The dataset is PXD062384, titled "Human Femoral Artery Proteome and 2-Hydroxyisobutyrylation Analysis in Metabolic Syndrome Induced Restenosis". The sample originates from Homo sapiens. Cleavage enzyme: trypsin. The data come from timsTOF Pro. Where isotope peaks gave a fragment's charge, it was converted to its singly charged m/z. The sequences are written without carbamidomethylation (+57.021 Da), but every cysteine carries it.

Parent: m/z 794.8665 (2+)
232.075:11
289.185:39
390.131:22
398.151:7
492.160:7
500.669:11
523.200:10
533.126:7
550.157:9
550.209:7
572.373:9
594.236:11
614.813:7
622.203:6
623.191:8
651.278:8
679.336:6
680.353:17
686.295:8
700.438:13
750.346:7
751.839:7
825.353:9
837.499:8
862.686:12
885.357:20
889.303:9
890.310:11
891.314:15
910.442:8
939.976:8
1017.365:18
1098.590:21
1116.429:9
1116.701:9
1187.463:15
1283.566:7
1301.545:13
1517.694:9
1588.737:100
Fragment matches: 289.185 = y3 | 572.373 = y6 | 700.438 = y7 | 837.499 = y8 | 679.336 = y12²⁺ | 1517.694 = y13 | 232.075 = b2 | 492.160 = b4 | 889.303 = b7 | 1017.365 = b8 | 1116.429 = b9 | 1187.463 = b10 | 594.236 = b10²⁺ | 686.295 = b12²⁺ | 750.346 = y13-H2O²⁺ | 500.669 = b8-NH3²⁺ | 550.209 = b9-NH3²⁺ | 1588.737 = prec | 390.131 = int MEE | 398.151 = int EMH
Interpretation: ACMEEMHQVAIAAK
Assignment confidence: confident
Chemical formula: C65H109N19O21S3; Calculated monoisotopic mass: 1587.7208 Da; Intensity explained: 61%; Cleavages seen: 10 of 13; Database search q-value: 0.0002; Protein: Nuclear pore complex protein Nup85 (NUP85, Q9BW27); Location: 111-124; Species: Homo sapiens; Residues the ladder does not order: M3-E4, E5-M6, A13-K14